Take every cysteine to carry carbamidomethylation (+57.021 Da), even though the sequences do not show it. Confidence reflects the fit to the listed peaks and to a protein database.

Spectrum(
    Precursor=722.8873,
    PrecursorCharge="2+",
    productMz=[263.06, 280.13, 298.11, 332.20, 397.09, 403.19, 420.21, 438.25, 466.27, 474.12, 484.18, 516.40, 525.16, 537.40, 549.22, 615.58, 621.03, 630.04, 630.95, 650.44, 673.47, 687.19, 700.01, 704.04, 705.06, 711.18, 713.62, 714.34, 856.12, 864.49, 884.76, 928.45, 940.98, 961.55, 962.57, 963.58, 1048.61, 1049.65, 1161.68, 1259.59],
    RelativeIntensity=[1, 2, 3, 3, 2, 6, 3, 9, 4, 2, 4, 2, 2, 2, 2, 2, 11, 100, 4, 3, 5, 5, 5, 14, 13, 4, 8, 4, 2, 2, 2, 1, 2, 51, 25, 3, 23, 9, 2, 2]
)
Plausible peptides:
1) [Formyl]-ASPLSPVDLATFAK (prob. 0.55)
2) AS[Formyl]PLSPVDLATFAK (prob. 0.35)
The doubt is over which residue is modified.
Neutral mass: 1443.760 Da
Explained peaks (best match):
m/z 397.09: b4
m/z 484.18: b5
m/z 537.40: y5
m/z 621.03: y12-H2O^2
m/z 630.04: y12^2
m/z 650.44: y6
m/z 673.47: y13^2
m/z 713.62: precursor-H2O^2
m/z 961.55: y9
m/z 962.57: y9+i
m/z 1048.61: y10
m/z 1049.65: y10+i

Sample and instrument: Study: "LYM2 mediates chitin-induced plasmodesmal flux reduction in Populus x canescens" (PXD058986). The sample comes from Populus tremula x Populus alba. Conditions of this sample: strain: INRA 717-1B4; material: leaf; extract: chitin bead affinity pull-down, SDS-PAGE gel slice in-gel tryptic digest. The proteins had been digested by trypsin. Analysis was carried out on LTQ Orbitrap Velos. Expect fragment mass errors of up to 0.5 m/z.